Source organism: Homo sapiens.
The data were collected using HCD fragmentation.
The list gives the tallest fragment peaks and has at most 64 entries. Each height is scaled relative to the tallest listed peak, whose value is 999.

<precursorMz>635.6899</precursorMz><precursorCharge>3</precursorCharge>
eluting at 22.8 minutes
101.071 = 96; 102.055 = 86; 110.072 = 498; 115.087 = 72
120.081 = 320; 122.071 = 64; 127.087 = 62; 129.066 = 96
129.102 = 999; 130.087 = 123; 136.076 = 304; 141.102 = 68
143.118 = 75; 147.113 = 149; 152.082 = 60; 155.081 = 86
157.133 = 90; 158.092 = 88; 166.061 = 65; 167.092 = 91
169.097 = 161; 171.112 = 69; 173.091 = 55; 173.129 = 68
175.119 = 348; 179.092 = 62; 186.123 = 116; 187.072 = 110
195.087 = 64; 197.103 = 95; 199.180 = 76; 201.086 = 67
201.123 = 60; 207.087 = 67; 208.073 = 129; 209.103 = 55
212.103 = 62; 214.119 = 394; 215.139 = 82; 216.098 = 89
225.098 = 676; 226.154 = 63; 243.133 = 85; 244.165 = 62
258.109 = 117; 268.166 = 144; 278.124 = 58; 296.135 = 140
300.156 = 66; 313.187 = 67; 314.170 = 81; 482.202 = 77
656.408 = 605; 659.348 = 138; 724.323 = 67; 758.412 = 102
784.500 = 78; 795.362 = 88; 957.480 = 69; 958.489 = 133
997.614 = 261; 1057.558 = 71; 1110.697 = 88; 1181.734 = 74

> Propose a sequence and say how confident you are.
SHAGELEALGGVKPAVLTR
P(correct): 99%
Other possibilities: -

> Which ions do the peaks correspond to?
y1 (175.119), y6 (656.408), y7 (784.500), y10 (997.614), y11 (1110.697), y12 (1181.734), b2 (225.098), b3 (296.135), b5 (482.202), b7 (724.323), b8 (795.362), y1-NH3 (158.092), y3-H2O++ (186.123), b2-H2O (207.087), b3-H2O (278.124), a2 (197.103), internal GGV (214.119), internal AGE (258.109), internal PAV (268.166), internal GEL (300.156), internal LEA (314.170), Imm-E (102.055), Imm-H (110.072)

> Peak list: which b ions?
b2, b3, b5, b7 and b8.

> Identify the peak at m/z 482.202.
The peak at m/z 482.202 is assigned to b5, which represents the first 5 residues (SHAGE), charge 1+.